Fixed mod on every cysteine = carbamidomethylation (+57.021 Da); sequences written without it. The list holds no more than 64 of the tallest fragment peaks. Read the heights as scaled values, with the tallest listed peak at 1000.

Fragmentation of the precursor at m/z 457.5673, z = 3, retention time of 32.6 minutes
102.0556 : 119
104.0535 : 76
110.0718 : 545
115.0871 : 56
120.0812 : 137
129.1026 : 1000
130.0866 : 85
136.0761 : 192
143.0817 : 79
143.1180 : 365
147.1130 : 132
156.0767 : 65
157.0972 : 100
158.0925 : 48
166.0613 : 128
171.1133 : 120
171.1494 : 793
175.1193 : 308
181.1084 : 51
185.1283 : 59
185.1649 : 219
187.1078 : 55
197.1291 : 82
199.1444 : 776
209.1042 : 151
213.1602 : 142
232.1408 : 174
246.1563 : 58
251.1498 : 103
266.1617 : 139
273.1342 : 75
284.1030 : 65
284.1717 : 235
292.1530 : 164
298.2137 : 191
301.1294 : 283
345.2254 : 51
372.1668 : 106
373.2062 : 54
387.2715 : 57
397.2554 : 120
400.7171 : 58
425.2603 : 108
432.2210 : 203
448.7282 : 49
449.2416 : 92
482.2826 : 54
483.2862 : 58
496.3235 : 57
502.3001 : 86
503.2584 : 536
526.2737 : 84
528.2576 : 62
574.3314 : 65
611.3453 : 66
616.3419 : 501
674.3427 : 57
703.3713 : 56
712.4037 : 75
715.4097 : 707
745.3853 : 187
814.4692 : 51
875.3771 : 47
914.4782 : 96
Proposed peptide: GVYHAMTDVIHK, 0.99
PTMs: none
Error: -0.9 ppm
Matched intensity: 29%
Backbone bonds with an ion: 10 of 11
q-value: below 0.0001
Protein match: Aconitase (Pden_4567, A1BAT6)
Protein positions: 508-519
Organism: Paracoccus denitrificans
Precursor neutral mass: 1369.680 Da
Assigned peaks: 104.0535 M immonium | 110.0718 H immonium | 129.1026 a2 | 130.0866 y1-NH3 | 136.0761 Y immonium | 147.1130 y1 | 157.0972 b2 | 266.1617 y2-H2O | 284.1717 y2 | 372.1668 internal YHA | 397.2554 y3 | 496.3235 y4 | 526.2737 y9^2+ | 528.2576 b5 | 611.3453 y5 | 712.4037 y6 | 875.3771 b8 | 914.4782 y8

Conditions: This one is from Paracoccus denitrificans PD1222. The study asks how marine Proteobacteria assimilate glyoxylate derived from glycolate, and proposes the β-hydroxyaspartate cycle. The proteome of Paracoccus denitrificans grown on glycolate was compared with growth on succinate, with four replicate cultures per carbon source. Experimental condition: strain: PD1222; material: cells; time: mid-exponential phase; extract: SDS lysate, tryptic peptides (SP3). The protease here was trypsin. Instrument = Q Exactive.